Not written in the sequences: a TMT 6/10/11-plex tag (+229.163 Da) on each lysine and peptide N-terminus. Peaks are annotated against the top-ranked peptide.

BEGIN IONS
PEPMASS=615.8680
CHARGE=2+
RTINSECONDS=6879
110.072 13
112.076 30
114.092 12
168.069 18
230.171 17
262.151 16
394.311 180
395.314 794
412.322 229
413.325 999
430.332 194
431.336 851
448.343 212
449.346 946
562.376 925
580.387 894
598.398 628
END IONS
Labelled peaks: 262.151 [y2 +SR]; 230.171 [whole tag]
Candidates, best first:
1) EVVGIIESR | 45%
2) something else | 55%
Observed mass: 1229.721 Da

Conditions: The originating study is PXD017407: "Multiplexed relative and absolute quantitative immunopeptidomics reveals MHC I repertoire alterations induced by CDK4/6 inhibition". The sample under study is from Homo sapiens. MHC class I peptides immunoprecipitated with heavy-labelled hipMHC standards added, size-exclusion filtered, TMT 6-plex labelled, SP3 cleanup; C18 trap and analytical capillary column, Q Exactive HF-X. Conditions of this sample: strain: SK-MEL-28; material: cultured cells; extract: MHC class I immunoprecipitated peptides. Digestion of the proteins employed trypsin. Fragmented by HCD.